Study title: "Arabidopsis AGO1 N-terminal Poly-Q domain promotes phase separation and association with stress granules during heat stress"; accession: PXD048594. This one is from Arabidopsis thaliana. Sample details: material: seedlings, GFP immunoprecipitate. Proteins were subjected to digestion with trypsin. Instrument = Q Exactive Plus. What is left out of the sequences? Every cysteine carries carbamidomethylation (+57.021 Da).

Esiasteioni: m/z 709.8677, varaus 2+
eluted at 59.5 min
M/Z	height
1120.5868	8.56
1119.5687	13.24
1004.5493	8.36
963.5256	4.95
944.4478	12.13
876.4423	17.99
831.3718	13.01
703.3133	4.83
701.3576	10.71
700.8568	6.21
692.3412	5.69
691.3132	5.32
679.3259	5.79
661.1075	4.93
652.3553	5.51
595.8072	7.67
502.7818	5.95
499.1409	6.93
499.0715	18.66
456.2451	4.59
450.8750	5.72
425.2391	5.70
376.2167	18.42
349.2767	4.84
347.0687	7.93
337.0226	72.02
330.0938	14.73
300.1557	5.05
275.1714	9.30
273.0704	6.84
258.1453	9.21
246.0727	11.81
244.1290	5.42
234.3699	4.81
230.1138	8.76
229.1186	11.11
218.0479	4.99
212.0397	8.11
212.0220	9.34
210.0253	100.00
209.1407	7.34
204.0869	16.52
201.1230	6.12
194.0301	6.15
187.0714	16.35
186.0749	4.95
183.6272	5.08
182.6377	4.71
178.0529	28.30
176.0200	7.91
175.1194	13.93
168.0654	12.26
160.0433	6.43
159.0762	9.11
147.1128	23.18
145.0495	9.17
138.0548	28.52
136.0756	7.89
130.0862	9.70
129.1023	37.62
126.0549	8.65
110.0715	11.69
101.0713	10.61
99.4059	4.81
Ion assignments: 147.1128 y1; 275.1714 y2; 376.2167 y3; 1004.5493 y8; 502.7818 y8++; 1119.5687 y9; 652.3553 y11++; 187.0714 b2; 300.1557 b3; 703.3133 b6; 831.3718 b7; 944.4478 b8; 129.1023 y1-H2O; 130.0862 y1-NH3; 258.1453 y2-NH3; 159.0762 a2; 700.8568 precursor-H2O++; 701.3576 precursor-NH3++; 101.0713 imm Q
Top candidate: DALDKCQIVTQK
Estimated probability: 0.99
Formula: C59H103N17O21S
Precursor mass error: -1.9 ppm
Matched intensity: 29%
Backbone bonds with an ion: 10 of 11
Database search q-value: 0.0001
Observed mass: 1417.721 Da